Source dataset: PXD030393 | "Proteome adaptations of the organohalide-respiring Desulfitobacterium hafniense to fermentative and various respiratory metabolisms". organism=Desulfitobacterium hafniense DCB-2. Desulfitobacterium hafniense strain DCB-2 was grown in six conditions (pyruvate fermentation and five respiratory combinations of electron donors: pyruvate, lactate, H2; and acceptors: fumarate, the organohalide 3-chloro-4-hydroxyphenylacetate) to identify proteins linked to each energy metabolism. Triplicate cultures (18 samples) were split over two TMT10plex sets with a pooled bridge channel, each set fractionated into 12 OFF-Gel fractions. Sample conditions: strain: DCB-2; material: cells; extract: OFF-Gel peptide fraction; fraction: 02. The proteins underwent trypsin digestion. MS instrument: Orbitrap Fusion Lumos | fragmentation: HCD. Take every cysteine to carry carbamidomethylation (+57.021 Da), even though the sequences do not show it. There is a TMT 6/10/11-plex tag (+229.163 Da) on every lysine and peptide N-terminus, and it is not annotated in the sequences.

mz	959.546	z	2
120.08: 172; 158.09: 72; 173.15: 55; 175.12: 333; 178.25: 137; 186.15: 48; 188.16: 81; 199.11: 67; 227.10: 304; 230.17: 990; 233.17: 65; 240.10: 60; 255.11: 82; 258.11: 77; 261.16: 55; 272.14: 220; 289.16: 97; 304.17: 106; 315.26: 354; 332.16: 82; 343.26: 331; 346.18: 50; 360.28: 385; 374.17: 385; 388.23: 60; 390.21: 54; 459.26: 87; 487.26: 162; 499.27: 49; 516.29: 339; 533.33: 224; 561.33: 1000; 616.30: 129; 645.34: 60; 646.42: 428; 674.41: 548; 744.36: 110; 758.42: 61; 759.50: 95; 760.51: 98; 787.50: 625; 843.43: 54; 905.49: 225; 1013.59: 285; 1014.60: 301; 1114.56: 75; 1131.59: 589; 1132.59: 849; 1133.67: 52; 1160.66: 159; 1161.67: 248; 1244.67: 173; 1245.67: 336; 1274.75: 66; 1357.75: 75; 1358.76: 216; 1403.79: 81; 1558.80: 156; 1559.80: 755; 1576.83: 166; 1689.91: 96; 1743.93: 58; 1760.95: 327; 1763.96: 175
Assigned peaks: 120.08 -> imm(F) | 158.09 -> y1-NH3 | 175.12 -> y1 | 199.11 -> PE-CO internal | 227.10 -> PE internal | 230.17 -> intact tag | 233.17 -> FI-CO internal | 240.10 -> EQ-H2O internal | 258.11 -> EQ internal | 261.16 -> FI internal | 272.14 -> y2-NH3 | 289.16 -> y2 | 304.17 -> W(diox)I-CO internal | 315.26 -> a1 | 332.16 -> W(diox)I internal | 343.26 -> b1 | 374.17 -> PEF internal | 388.23 -> y3 | 390.21 -> EFI internal | 487.26 -> LPEF internal | 499.27 -> y4-NH3 | 516.29 -> y4 | 533.33 -> a2 | 561.33 -> b2 | 616.30 -> PEFIE internal | 645.34 -> y5 | 646.42 -> a3 | 674.41 -> b3 | 744.36 -> PEFIEQ internal | 758.42 -> y6 | 759.50 -> a4 | 787.50 -> b4 | 905.49 -> y7 | 1013.59 -> b6 | 1014.60 -> b6 isotope | 1114.56 -> y9-NH3 | 1131.59 -> y9 | 1160.66 -> b7 | 1244.67 -> y10 | 1357.75 -> y11 | 1558.80 -> y12-NH3
Putative peptide: IW(diox)ILPEFIEQVNR
Match confidence: 90%
Modified residues: dioxidation on W2 | Calculated mass: 1917.0563 Da | Explained intensity: 68% | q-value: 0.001 | Source protein: Uncharacterized protein (Dhaf_0837, B8FX14)